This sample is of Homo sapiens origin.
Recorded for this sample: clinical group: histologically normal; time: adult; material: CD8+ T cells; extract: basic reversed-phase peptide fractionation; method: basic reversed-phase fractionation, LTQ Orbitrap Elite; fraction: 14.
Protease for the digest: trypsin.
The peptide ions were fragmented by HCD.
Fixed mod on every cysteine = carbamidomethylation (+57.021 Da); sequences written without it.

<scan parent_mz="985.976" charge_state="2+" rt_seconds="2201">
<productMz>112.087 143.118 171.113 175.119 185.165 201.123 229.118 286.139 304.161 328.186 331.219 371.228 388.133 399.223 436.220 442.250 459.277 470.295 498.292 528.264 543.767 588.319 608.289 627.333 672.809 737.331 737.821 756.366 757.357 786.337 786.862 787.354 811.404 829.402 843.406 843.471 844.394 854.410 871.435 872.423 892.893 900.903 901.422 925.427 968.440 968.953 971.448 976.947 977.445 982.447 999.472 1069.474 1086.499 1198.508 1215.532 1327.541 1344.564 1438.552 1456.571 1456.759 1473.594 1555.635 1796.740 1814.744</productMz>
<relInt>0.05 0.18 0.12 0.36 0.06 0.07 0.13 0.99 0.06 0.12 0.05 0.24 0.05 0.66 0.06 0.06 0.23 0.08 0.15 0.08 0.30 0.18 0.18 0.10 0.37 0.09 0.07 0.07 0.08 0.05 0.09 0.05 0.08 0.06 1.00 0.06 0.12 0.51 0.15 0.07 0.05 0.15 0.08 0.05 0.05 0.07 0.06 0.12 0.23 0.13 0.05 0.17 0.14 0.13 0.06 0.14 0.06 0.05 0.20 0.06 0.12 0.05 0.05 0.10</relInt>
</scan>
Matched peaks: y1+ +R (175.119), y2+ +R (331.219), y3+ +Q (459.277), y4+ +E (588.319), y7+ +PGE (871.435), y10++ +SGA (543.767), y11++ +E (608.289), y12++ +E (672.809), y13++ +E (737.331), y14++ +V (786.862), y15++ +L (843.406), b2+ +AV (171.113), b3+ +D (286.139), b4+ +L (399.223), b5+ +V (498.292), b6+ +E (627.333), y3-NH3+ (442.250), y6-NH3+ (757.357), y7-NH3+ (854.410), a2+ (143.118), a4+ (371.228), a5+ (470.295), internal-DL-CO (201.123), internal-DL (229.118), internal-VDL (328.186), internal-EEE (388.133), immonium R-NH3 (112.087)
Rank 1: AVDLVEEESGAPGEEQRR [high, 99%]
Elemental formula: C80H131N25O33 | Calculated mass: 1969.9341 Da | Bonds covered: 12 of 17 | From protein: Pre-mRNA-splicing factor ATP-dependent RNA helicase DHX16 (DHX16, O60231) | Organism: Homo sapiens